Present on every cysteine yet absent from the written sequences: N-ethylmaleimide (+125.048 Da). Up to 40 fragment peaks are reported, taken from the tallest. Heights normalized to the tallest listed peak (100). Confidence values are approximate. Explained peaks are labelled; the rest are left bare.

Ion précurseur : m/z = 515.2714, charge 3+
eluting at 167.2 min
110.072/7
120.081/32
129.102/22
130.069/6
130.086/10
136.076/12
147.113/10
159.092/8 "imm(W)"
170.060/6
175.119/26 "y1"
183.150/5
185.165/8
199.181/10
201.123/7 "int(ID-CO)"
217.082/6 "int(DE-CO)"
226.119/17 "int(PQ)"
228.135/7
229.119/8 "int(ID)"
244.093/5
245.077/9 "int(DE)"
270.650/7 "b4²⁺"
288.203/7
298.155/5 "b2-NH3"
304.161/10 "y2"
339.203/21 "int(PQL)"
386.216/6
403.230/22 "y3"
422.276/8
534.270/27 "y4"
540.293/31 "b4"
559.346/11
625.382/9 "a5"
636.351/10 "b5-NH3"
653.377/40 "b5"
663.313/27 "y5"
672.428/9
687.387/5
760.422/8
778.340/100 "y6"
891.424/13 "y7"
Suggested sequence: KWPQLIDEMVER [99%]
Mods: none
Molecular formula: C69H110N18O20S
Theoretical neutral mass: 1542.7864 Da
Mass error: +3.8 ppm
Intensity explained: 67%
Cleavages seen: 8 of 11
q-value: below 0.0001
Protein match: Exportin-2 (Cse1, Q9XZU1)
Neutral mass: 1542.792 Da
Residues the ladder does not order: K1-Q4

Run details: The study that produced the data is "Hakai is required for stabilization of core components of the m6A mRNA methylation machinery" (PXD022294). The specimen is from Drosophila melanogaster. Proteins were digested with trypsin. Acquired on Q Exactive Plus with HCD.